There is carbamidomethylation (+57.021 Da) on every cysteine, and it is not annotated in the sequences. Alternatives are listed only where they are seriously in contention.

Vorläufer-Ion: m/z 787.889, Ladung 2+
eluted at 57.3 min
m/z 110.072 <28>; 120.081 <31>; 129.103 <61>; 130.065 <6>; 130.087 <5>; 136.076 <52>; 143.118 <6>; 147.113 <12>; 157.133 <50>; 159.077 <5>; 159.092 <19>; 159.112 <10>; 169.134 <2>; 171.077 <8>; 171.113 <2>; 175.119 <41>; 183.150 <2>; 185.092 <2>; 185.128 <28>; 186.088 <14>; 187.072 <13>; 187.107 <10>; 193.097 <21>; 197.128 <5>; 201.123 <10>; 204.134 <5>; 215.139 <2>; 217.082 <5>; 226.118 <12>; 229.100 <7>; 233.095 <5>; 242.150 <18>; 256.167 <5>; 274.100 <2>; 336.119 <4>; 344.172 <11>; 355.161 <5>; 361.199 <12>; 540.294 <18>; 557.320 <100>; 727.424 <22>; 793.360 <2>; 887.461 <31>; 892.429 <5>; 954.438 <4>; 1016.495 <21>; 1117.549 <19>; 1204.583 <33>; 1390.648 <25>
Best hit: AIGESTECGIPVWR
Probability correct: 0.99
Molecular formula: C68H107N19O22S | Calculated monoisotopic mass: 1573.7559 Da | Share of listed intensity explained: 59% | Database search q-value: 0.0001 | Measured neutral mass: 1573.763 Da | Residues the ladder does not order: A1-I2, G9-I10, P11-V12
Fragment matches:
143.118	int(IG-CO)
157.133	a2
159.077	int(GE-CO)
159.092	imm. W
169.134	int(PV-CO)
171.113	int(IG)
175.119	y1
185.128	b2
187.072	int(GE)
197.128	int(PV)
217.082	int(ES)
242.150	b3
344.172	y2-NH3
361.199	y2
540.294	y4-NH3
557.320	y4
727.424	y6
887.461	y7
1016.495	y8
1117.549	y9
1204.583	y10
1390.648	y12

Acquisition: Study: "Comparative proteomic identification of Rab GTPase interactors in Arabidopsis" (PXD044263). The analysed material came from Arabidopsis thaliana. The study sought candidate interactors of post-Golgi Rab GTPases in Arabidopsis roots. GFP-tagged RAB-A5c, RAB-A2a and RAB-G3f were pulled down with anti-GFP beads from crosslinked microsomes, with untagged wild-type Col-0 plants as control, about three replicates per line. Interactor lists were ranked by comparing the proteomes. Sample details: strain: Col-0; material: roots; treatment: naphthyl acetic acid; dose: 5 µM; time: 3 days after treatment (17 days growth); medium: 0.3x Murashige and Skoog, 1% sucrose, liquid; extract: anti-GFP co-immunoprecipitation of crosslinked microsomes. Protease for the digest: trypsin. Measurements were performed with Q Exactive as the instrument.